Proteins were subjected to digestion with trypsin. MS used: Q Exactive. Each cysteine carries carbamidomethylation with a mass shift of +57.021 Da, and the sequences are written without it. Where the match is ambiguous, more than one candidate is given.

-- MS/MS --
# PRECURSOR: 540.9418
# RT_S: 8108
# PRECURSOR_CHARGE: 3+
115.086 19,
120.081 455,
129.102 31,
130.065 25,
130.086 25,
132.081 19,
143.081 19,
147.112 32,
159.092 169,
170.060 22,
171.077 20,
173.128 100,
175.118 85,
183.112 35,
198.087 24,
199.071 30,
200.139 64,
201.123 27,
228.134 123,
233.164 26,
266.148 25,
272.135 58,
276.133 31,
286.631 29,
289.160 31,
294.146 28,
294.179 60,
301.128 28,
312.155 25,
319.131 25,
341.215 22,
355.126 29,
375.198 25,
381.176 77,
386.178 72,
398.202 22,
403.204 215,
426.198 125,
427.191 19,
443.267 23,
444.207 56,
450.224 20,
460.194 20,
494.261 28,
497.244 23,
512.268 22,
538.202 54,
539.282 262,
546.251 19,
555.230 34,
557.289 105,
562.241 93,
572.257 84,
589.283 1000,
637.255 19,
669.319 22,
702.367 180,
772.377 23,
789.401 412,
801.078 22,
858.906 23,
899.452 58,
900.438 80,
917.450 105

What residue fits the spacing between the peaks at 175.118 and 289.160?
They sit 114.042 apart, and that matches asparagine (N) (residue mass 114.043).

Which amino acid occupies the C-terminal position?
That is arginine (R).

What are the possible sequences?
ESLNLFQSIWNNR
Match confidence: near certain

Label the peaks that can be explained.
* 589.28 = y4
* 120.08 = Imm-F
* 789.40 = y6
* 539.28 = b5-H2O
* 403.20 = y3
* 702.37 = y5
* 159.09 = Imm-W
* 426.20 = b4-H2O
* 228.13 = internal-LN
* 557.29 = b5
* 917.45 = y7
* 173.13 = internal-SL-CO
* 175.12 = y1
* 572.26 = y4-NH3
* 900.44 = y7-NH3
* 386.18 = y3-NH3
* 200.14 = internal-LN-CO
* 272.14 = y2-NH3
* 899.45 = y7-H2O
* 444.21 = b4
* 183.11 = internal-SL-H2O
* 289.16 = y2
* 276.13 = internal-FQ
* 199.07 = b2-H2O
* 286.63 = y4-NH3++
* 301.13 = internal-WN
* 201.12 = internal-SL
* 312.16 = b3-H2O
* 772.38 = y6-NH3
* 341.22 = internal-LNL
* 450.22 = y7-H2O++

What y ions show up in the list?
y1, y2, y3, y4, y5, y6 and y7.

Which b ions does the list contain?
b4 and b5.

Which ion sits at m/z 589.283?
m/z 589.283 is assigned as y4, that is, the last 4 residues (WNNR), charge 1+.

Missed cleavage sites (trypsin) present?
Zero missed sites.